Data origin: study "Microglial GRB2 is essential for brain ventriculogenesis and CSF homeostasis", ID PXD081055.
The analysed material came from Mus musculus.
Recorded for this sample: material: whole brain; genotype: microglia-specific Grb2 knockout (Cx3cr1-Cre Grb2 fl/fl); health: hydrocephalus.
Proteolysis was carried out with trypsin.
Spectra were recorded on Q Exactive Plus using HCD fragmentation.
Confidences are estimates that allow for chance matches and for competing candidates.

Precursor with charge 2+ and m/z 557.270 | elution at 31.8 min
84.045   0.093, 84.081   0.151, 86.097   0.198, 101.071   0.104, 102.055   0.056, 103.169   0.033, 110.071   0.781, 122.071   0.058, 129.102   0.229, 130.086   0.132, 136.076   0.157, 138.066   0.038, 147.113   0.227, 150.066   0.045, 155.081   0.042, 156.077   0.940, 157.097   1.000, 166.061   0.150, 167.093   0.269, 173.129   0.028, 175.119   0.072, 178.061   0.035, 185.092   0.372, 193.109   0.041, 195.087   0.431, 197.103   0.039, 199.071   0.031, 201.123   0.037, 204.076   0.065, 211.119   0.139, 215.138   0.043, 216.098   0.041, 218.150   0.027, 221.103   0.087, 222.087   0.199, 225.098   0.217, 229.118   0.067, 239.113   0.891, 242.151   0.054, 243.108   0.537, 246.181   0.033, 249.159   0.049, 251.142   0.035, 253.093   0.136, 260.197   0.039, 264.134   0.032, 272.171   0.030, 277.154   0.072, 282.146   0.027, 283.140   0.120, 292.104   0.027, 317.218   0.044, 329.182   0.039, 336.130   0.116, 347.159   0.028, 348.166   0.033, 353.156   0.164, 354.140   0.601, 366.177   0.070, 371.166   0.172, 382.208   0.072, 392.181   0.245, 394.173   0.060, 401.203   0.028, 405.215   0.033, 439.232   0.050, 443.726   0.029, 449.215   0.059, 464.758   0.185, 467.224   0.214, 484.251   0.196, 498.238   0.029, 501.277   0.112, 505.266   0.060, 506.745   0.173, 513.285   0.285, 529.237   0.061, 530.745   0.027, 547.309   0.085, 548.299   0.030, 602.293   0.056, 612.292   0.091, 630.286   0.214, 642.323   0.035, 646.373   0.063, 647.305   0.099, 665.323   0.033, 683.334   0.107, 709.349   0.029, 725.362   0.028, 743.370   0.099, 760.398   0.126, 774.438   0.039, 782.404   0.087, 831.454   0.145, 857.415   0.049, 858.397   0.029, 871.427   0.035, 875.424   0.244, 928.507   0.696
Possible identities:
1. GQGQETSGPPR | fairly confident, 85%
2. none of these | doubtful, 15%
Calculated monoisotopic mass: 1112.5210 Da
Explained intensity: 17%
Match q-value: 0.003
Neutral mass: 1112.525 Da
Stretches of unproven order: G1-G3, E5-T6, S7-P9
Peak labels:
* 84.045 = imm. E-H2O
* 101.071 = imm. Q
* 102.055 = imm. E
* 175.119 = y1
* 225.098 = b3-H2O
* 243.108 = b3
* 272.171 = y2
* 353.156 = b4-H2O
* 354.140 = b4-NH3
* 371.166 = b4
* 513.285 = y5
* 725.362 = y7-H2O
* 743.370 = y7
* 871.427 = y8
Probable second peptide in the scan: SPPGQVTEAVK (2+, m/z 556.80): y1 147.113, b2 185.092, y2 246.181, b3 282.146, y3 317.218, b5 467.224, y5 547.309, y6 646.373, y7 774.438, y8 831.454, y9 928.507